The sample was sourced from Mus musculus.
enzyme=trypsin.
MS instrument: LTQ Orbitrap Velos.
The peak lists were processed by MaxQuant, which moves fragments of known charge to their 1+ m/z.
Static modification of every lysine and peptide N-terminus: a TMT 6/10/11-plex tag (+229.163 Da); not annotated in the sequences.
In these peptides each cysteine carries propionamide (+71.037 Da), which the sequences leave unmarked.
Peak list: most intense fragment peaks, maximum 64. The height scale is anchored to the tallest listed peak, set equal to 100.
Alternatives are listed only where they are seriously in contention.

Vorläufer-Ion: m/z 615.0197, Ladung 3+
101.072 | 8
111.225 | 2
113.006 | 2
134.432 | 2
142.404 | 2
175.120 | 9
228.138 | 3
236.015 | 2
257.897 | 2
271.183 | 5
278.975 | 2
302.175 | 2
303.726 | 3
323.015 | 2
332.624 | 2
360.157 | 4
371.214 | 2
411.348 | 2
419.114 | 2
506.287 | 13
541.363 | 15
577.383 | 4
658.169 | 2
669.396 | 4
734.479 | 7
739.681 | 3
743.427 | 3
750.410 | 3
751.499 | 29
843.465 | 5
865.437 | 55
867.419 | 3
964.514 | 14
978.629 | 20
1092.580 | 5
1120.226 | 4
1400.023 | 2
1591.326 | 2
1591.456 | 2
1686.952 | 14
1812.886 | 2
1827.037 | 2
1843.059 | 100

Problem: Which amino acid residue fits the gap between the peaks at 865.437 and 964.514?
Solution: They sit 99.077 apart, and that matches valine (V) (residue mass 99.068).

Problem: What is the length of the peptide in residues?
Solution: The peptide is 13 residues long.

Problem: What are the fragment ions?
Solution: 1843.06 precursor; 865.44 b5; 751.50 y6; 978.63 y8; 541.36 y4; 964.51 b6; 506.29 b2; 175.12 y1; 101.07 immonium Q; 734.48 y6-NH3; 271.18 y4++; 360.16 int. PFD; 669.40 y11++; 750.41 b4; 228.14 int. VQ

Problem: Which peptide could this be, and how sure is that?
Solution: EFPFDVQPIPLRR (99%)

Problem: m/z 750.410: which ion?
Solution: m/z: 750.410 | Ion: b4 | Description: the first 4 residues (EFPF), charge 1+

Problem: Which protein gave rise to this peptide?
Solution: Axin interactor, dorsalization-associated protein (Aida, Q8C4Q6), residues 107 to 119.

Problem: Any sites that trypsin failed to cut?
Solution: Missed sites: 1, after R12.

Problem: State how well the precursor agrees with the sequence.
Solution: The m/z calculates to 615.0191, so the error is +1.0 ppm.